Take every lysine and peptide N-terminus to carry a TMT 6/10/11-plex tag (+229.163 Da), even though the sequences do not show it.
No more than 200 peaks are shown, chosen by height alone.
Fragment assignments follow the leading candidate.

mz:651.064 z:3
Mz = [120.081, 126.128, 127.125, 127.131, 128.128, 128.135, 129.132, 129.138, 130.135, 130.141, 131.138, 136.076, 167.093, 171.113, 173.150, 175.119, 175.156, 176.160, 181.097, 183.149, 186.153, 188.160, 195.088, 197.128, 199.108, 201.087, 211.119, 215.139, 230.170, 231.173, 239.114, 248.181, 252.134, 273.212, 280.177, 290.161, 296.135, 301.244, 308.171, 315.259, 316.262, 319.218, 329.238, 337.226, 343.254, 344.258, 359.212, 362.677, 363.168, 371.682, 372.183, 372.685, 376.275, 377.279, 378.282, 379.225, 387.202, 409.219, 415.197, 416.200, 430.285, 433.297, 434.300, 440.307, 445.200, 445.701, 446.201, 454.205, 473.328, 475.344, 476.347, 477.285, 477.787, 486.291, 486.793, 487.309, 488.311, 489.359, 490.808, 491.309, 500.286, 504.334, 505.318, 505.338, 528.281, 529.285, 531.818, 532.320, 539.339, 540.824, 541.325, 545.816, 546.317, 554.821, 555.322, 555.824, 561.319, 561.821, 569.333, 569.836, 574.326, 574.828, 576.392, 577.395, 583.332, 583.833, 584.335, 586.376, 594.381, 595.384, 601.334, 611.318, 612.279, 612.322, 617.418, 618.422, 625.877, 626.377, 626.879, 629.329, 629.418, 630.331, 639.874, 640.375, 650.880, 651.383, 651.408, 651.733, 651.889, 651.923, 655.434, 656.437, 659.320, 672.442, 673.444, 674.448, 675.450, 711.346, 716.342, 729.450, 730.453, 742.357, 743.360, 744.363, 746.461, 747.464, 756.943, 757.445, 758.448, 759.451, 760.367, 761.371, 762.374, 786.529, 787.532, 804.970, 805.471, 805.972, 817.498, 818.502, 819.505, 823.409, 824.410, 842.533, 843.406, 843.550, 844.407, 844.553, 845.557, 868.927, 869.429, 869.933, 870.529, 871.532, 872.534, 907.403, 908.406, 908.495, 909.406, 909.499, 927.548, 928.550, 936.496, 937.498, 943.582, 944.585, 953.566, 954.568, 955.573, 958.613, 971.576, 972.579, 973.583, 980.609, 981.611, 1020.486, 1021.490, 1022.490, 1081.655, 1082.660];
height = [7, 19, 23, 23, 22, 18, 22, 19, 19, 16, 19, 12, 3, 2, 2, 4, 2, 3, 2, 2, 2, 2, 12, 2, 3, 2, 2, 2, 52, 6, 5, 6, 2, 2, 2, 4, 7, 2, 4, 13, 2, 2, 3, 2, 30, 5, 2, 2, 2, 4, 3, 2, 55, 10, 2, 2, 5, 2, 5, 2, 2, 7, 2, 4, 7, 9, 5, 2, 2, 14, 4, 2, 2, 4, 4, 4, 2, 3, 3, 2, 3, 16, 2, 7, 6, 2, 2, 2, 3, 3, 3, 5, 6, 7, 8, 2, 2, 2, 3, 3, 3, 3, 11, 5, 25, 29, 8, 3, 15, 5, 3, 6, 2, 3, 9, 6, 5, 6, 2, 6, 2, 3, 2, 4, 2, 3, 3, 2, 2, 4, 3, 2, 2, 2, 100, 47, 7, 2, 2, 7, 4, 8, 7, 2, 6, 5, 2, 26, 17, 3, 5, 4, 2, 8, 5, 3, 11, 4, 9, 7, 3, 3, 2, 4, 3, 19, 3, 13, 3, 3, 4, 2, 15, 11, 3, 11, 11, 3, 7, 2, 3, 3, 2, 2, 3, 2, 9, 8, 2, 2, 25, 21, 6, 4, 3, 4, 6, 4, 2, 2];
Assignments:
- y1, 376.275
- y2, 475.344
- y3, 576.392
- y4, 673.444
- y4++, 337.226
- y5, 786.529
- y6, 843.550
- y7, 980.609
- y7++, 490.808
- y8, 1081.655
- y13++, 804.970
- b1, 343.254
- b2, 440.307
- b4, 594.381
- b5, 757.445
- b6, 870.529
- b7, 971.576
- b8++, 554.821
- b9++, 583.332
- b10++, 639.874
- y4-H2O, 655.434
- b7-H2O, 953.566
- b8-H2O++, 545.816
- b9-H2O++, 574.326
- a1, 315.259
- a5, 729.450
- a6, 842.533
- a7, 943.582
- internal HG-CO, 167.093
- internal GL, 171.113
- internal PT-H2O, 181.097
- internal HG, 195.088
- internal LT-H2O, 197.128
- internal PT, 199.108
- internal TH-CO, 211.119
- internal LT, 215.139
- internal TH, 239.114
- internal PPG, 252.134
- internal THG, 296.135
- internal HGL, 308.171
- internal LTHG, 409.219
- internal PPGY, 415.197
- internal PPGYL, 528.281
- internal PPGYLT, 629.329
- immonium Y, 136.076
- tag ion, 230.170
- reporter ion, 126.128
- reporter ion, 127.125
- reporter ion, 127.131
- reporter ion, 128.128
- reporter ion, 128.135
- reporter ion, 129.132
- reporter ion, 129.138
- reporter ion, 130.135
- reporter ion, 130.141
- reporter ion, 131.138
- tag ion iso1, 231.173
- a1 iso1, 316.262
- b1 iso1, 344.258
- y1 iso1, 377.279
- y1 iso2, 378.282
- internal PPGY iso1, 416.200
- y2 iso1, 476.347
- y7++ iso1, 491.309
- internal PPGYL iso1, 529.285
- b8-H2O++ iso1, 546.317
- b8++ iso1, 555.322
- b8++ iso2, 555.824
- b9-H2O++ iso1, 574.828
- y3 iso1, 577.395
- b9++ iso1, 583.833
- b9++ iso2, 584.335
- b4 iso1, 595.384
- internal PPGYLT iso1, 630.331
- y4-H2O iso1, 656.437
- y4 iso1, 674.448
- y4 iso2, 675.450
- a5 iso1, 730.453
- b5 iso1, 758.448
- b5 iso2, 759.451
- y5 iso1, 787.532
- y6 iso1, 844.553
- y6 iso2, 845.557
- b6 iso1, 871.532
- b6 iso2, 872.534
- a7 iso1, 944.585
- b7-H2O iso1, 954.568
- b7-H2O iso2, 955.573
- b7 iso1, 972.579
- b7 iso2, 973.583
- y7 iso1, 981.611
- y8 iso1, 1082.660
Peptide call: LPPGYLTHGLPTVK, probability 99%
Modifications: only the fixed ones | Monoisotopic mass: 1950.1708 Da | Explained intensity: 71% | Cleavages seen: 12 of 13 | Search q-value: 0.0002 | Neutral mass: 1950.170 Da

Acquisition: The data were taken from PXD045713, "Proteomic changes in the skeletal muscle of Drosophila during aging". The sample derives from Drosophila melanogaster. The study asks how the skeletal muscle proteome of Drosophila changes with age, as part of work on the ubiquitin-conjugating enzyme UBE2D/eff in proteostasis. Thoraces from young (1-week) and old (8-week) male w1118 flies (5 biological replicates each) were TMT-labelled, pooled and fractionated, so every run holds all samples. Experimental condition: run type: fraction series; strain: w1118; material: thorax (skeletal muscle), male; mixed conditions: age 1 week and 8 weeks; fraction: 13. Digestion of the proteins employed trypsin. Tandem mass spectra were obtained on Orbitrap Fusion by means of HCD fragmentation.